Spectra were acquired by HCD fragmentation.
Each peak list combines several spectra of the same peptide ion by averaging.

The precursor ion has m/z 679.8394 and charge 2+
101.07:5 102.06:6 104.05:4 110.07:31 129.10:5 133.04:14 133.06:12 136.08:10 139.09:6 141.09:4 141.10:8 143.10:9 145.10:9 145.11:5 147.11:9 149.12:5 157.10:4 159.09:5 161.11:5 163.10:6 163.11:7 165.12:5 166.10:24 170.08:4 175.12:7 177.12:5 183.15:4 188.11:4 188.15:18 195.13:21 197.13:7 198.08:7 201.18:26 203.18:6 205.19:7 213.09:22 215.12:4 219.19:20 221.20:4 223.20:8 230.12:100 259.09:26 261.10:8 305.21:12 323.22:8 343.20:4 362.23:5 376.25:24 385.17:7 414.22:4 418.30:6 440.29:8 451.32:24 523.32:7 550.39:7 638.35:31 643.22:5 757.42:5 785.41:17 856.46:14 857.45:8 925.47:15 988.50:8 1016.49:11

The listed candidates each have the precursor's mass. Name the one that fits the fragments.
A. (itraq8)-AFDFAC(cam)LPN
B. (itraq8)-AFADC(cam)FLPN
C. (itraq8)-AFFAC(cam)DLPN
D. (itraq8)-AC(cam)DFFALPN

It is A, (itraq8)-AFDFAC(cam)LPN.

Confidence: 0.99
Matched peaks: 133.04: immonium C(cam), 133.06: y1+, 213.09: y2-NH3+, 230.12: y2+, 305.21: tag ion, 343.20: y3+, 376.25: b1+, 523.32: b2+, 638.35: b3+, 757.42: a4+, 785.41: b4+, 856.46: b5+, 857.45: b5+ isotope, 988.50: a6+, 1016.49: b6+